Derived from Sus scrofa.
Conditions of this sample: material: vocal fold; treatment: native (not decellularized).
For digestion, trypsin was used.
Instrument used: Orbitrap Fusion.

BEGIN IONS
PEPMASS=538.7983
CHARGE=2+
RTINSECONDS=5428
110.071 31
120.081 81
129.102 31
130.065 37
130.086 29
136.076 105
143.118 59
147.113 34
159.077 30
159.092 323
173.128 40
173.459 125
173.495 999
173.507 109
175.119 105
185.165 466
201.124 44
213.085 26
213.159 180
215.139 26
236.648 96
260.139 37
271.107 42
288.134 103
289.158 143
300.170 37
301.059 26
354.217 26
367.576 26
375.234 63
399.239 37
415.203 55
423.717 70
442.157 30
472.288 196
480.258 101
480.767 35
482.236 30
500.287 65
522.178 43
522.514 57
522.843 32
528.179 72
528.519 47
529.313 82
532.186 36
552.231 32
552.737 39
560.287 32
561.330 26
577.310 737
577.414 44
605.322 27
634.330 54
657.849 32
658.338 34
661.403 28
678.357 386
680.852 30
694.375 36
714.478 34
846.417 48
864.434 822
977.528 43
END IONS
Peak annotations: 175.119: y_1, 480.258: y_4, 577.310: y_5, 289.158: y_5^2, 678.357: y_6, 864.434: y_7, 977.528: y_8, 213.159: b_2, 399.239: b_3, 500.287: b_4, 560.287: y_5-NH3, 423.717: y_7-H2O^2, 185.165: a_2, 472.288: a_4, 159.077: internal GT, 260.139: internal WT-CO, 288.134: internal WT, 300.170: internal LW, 120.081: imm F, 159.092: imm W
Putative peptide: VLWTPFGTR - 0.99
PTMs: none
Formula: C52H77N13O12
Mass error: +0.5 ppm
Intensity explained: 57%
Cleavages seen: 6 of 8
Species: Sus scrofa
Order not fixed by the main ion series: F6-T8